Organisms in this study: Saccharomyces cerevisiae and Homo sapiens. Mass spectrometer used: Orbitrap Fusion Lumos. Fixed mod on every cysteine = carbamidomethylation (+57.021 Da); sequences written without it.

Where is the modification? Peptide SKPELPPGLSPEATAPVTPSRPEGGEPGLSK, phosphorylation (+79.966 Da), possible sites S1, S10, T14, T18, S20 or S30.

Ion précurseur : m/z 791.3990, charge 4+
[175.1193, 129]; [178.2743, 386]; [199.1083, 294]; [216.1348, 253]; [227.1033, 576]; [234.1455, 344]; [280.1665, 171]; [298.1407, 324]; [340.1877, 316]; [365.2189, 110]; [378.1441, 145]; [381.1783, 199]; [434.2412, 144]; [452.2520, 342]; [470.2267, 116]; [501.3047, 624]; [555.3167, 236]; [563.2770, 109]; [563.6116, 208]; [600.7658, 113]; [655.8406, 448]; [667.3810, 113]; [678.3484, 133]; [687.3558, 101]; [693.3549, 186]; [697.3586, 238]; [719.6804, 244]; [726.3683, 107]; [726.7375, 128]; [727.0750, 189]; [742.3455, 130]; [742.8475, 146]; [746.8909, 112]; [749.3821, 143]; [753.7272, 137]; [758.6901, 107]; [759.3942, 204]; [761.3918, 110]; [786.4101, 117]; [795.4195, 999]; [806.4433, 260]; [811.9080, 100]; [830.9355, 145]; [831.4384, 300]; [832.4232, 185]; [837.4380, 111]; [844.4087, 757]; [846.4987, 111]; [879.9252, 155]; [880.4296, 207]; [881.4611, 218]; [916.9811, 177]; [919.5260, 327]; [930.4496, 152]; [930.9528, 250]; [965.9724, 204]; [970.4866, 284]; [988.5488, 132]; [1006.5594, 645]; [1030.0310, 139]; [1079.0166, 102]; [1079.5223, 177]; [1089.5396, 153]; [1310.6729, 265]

The modified residue is T18: SKPELPPGLSPEATAPVT[Phospho]PSRPEGGEPGLSK. Ion evidence (y13++ at 655.8406 and y13 at 1310.6729) fits T18, not S20. y16+++ at 563.2770, y16++ at 844.4087 and y17++ at 879.9252 can be matched with the modification on T18, but not with it on T14. Evidence: y21+++ at 719.6804, y16++ at 844.4087 and b10 at 1006.5594. Fits T18. Does not fit S10.

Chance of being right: 0.99
Marked peaks: 199.1083 is b2-NH3; 216.1348 is b2; 227.1033 is internal-PE; 234.1455 is y2; 298.1407 is internal-PEA; 340.1877 is internal-PEL; 365.2189 is internal-LPPG; 378.1441 is internal-PVT[Phospho]; 452.2520 is internal-PPGLS; 470.2267 is internal-PEATA; 501.3047 is y5; 555.3167 is b5; 563.2770 is y16+++; 563.6116 is y16+++ isotope; 655.8406 is y13++; 697.3586 is y14-H3PO4++; 719.6804 is y21+++; 746.8909 is y15-H3PO4++; 795.4195 is y16-H3PO4++; 806.4433 is b8; 830.9355 is y17-H3PO4++; 844.4087 is y16++; 879.9252 is y17++; 880.4296 is y17++ isotope; 881.4611 is y18-H3PO4++; 916.9811 is y19-H3PO4++; 919.5260 is b9; 930.4496 is y18++; 930.9528 is y18++ isotope; 965.9724 is y19++; 970.4866 is y10; 988.5488 is b10-H2O; 1006.5594 is b10; 1030.0310 is y21-H3PO4++; 1079.0166 is y21++; 1079.5223 is y21++ isotope; 1310.6729 is y13